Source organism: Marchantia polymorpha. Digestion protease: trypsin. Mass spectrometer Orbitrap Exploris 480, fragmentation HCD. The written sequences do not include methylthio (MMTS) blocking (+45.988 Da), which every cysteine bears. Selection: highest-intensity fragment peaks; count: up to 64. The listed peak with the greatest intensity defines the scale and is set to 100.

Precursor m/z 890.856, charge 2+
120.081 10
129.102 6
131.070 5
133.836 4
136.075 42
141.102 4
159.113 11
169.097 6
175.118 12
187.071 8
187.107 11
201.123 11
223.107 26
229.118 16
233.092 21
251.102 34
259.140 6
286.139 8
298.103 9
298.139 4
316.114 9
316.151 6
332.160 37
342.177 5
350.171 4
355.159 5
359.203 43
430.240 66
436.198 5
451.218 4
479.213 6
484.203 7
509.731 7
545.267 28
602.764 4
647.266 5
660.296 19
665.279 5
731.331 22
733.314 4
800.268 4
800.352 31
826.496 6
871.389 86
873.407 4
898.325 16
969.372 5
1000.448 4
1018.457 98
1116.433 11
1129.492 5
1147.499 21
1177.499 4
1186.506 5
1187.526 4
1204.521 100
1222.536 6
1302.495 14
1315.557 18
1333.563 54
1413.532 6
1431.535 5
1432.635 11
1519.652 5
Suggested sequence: YSVEGEFAS(ph)ADDAPSR
Conf.: 99%
Intensity explained: 91%
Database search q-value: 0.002
Precursor neutral mass: 1779.697 Da
Order not shown by the fragments: Y1-S2, G5-E6, P14-S15
Peak assignments:
* 1204.521 = y12-H3PO4
* 1018.457 = y10-H3PO4
* 871.389 = y9-H3PO4
* 430.240 = y4
* 1333.563 = y13-H3PO4
* 359.203 = y3
* 136.075 = imm. Y
* 332.160 = b3-H2O
* 251.102 = b2
* 800.352 = y8-H3PO4
* 545.267 = y5
* 223.107 = a2
* 731.331 = y7
* 233.092 = b2-H2O
* 1147.499 = y11-H3PO4
* 660.296 = y6
* 898.325 = y8
* 229.118 = VE internal
* 1302.495 = y12
* 175.118 = y1
* 187.107 = SV internal
* 1116.433 = y10
* 159.113 = SV-CO internal
* 201.123 = VE-CO internal
* 1432.635 = y14-H3PO4
* 120.081 = imm. F
* 316.114 = EGE internal
* 298.103 = EGE-H2O internal
* 187.071 = EG internal
* 286.139 = VEG internal
* 509.731 = y10-H3PO4++
* 1413.532 = y13-H2O
* 316.151 = SVE internal
* 169.097 = AP internal
* 479.213 = b4
* 1431.535 = y13
* 665.279 = b6
* 436.198 = y9-H3PO4++
* 1519.652 = y15-H3PO4
* 342.177 = y3-NH3
* 647.266 = b6-H2O
* 969.372 = y9
* 298.139 = SVE-H2O internal
* 141.102 = AP-CO internal
* 602.764 = y12-H3PO4++
* 451.218 = a4
* 350.171 = b3